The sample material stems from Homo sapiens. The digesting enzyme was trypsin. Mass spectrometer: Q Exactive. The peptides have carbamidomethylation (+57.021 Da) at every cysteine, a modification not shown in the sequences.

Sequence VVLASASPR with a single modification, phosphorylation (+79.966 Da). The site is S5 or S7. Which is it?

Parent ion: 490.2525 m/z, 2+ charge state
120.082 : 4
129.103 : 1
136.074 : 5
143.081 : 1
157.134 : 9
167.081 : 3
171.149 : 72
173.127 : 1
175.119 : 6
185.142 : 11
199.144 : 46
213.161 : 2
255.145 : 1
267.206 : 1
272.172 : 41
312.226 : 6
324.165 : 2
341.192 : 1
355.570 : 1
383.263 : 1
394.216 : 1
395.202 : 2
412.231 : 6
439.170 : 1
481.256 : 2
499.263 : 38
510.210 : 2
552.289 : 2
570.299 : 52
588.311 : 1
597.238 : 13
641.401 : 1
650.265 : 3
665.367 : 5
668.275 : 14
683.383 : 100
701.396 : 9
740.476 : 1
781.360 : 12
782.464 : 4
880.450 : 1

When tested against y3 at 439.170 and y4 at 510.210, the placement at S7 holds and the placement at S5 does not. Site: S7. Peptide: VVLASAS[Phospho]PR.

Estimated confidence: almost certain, 99%
Peaks accounted for: 171.15: a2, 175.12: y1, 199.14: b2, 213.16: int(VL), 255.15: y2-NH3, 272.17: y2, 312.23: b3, 341.19: y3-H3PO4, 383.26: b4, 412.23: y4-H3PO4, 439.17: y3, 499.26: y5-H3PO4, 510.21: y4, 570.30: y6-H3PO4, 597.24: y5, 650.27: y6-H2O, 668.28: y6, 683.38: y7-H3PO4, 781.36: y7